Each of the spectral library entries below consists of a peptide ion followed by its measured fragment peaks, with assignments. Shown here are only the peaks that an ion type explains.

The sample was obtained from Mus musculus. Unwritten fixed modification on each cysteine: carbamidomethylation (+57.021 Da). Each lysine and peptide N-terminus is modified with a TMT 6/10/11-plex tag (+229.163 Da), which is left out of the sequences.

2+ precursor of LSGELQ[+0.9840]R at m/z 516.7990
430.287(100%) (b2)
230.171(77%) (intact tag)
175.119(52%) (y1)
343.255(44%) (b1)
616.352(43%) (b4)
315.260(21%) (a1)
402.292(18%) (a2)
412.276(11%) (b2-H2O)
598.341(11%) (b4-H2O)
487.308(11%) (b3)
729.436(9%) (b5)
158.093(9%) (y1-NH3)
588.357(8%) (a4)
287.135(6%) (y2-NH3)
112.087(5%) (immonium R-NH3)
701.443(5%) (a5)
858.477(5%) (b6)
459.313(4%) (a3)
304.162(3%) (y2)
417.248(3%) (y3)
711.426(3%) (b5-H2O)
Probability correct: 99%

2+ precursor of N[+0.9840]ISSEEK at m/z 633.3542
345.198(100%) (b1)
230.171(99%) (intact tag)
376.277(43%) (y1)
808.428(33%) (y5)
458.283(28%) (b2)
761.391(25%) (b5)
921.513(24%) (y6)
505.320(24%) (y2)
545.315(23%) (b3)
430.288(22%) (a2)
890.434(20%) (b6)
721.396(18%) (y4)
733.396(13%) (a5)
862.439(7%) (a6)
624.350(6%) (prec-H2O²⁺)
517.320(6%) (a3)
743.380(5%) (b5-H2O)
614.337(5%) (b4-H2O)
790.417(3%) (y5-H2O)
487.309(3%) (y2-H2O)
527.305(3%) (b3-H2O)
616.353(3%) (y3-H2O)
903.502(2%) (y6-H2O)
703.385(2%) (y4-H2O)
201.124(2%) (IS internal)
217.083(2%) (SE internal)
872.425(1%) (b6-H2O)
Probability correct: 99%

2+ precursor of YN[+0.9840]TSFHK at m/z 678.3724
230.171(100%) (intact tag)
120.081(39%) (immonium F)
376.277(37%) (y1)
110.072(31%) (immonium H)
508.262(24%) (b2)
513.336(18%) (y2)
136.076(15%) (immonium Y)
696.342(12%) (b4)
843.412(10%) (b5)
848.485(8%) (y5)
609.310(7%) (b3)
393.234(6%) (b1)
365.240(6%) (a1)
980.470(6%) (b6)
660.405(6%) (y3)
963.513(5%) (y6)
952.477(5%) (a6)
747.437(4%) (y4)
668.346(4%) (a4)
Probability correct: 99%

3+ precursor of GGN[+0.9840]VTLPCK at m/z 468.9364
459.241(100%) (b3)
536.307(57%) (y2)
633.360(48%) (y3)
641.347(39%) (b5-H2O)
230.171(38%) (intact tag)
376.276(36%) (y1)
558.309(35%) (b4)
659.357(34%) (b5)
317.184(18%) (y3²⁺)
631.363(13%) (a5)
230.096(6%) (PC-CO internal)
530.314(5%) (a4)
344.214(4%) (b2)
744.449(3%) (a6)
287.192(2%) (b1)
133.043(2%) (immonium C(cam))
258.091(2%) (PC internal)
201.124(2%) (VT internal)
772.442(2%) (b6)
316.219(1%) (a2)
268.657(1%) (y2²⁺)
359.249(1%) (y1-NH3)
183.113(1%) (VT-H2O internal)
519.281(1%) (y2-NH3)
Probability correct: 99%

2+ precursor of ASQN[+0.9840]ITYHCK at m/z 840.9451
230.171(100%) (intact tag)
631.326(90%) (b4)
536.308(43%) (y2)
673.367(32%) (y3)
845.459(28%) (b6)
376.276(27%) (y1)
110.072(24%) (immonium H)
744.411(21%) (b5)
301.208(20%) (b1)
273.213(18%) (a1)
388.240(15%) (b2)
836.432(14%) (y4)
827.449(14%) (b6-H2O)
1008.524(13%) (b7)
516.299(11%) (b3)
937.478(11%) (y5)
980.527(9%) (a7)
136.076(8%) (immonium Y)
1050.562(8%) (y6)
331.125(7%) (SQN[+0.9840] internal)
360.245(7%) (a2)
488.304(7%) (a3)
298.097(6%) (HC internal)
1145.582(5%) (b8)
990.517(5%) (b7-H2O)
1117.585(5%) (a8)
817.462(5%) (a6)
716.416(4%) (a5)
301.130(4%) (YH internal)
216.098(4%) (SQ internal)
244.093(3%) (QN[+0.9840] internal)
1380.680(3%) (y9)
1165.587(3%) (y7)
402.179(2%) (TYH internal)
370.229(2%) (b2-H2O)
Probability correct: 99%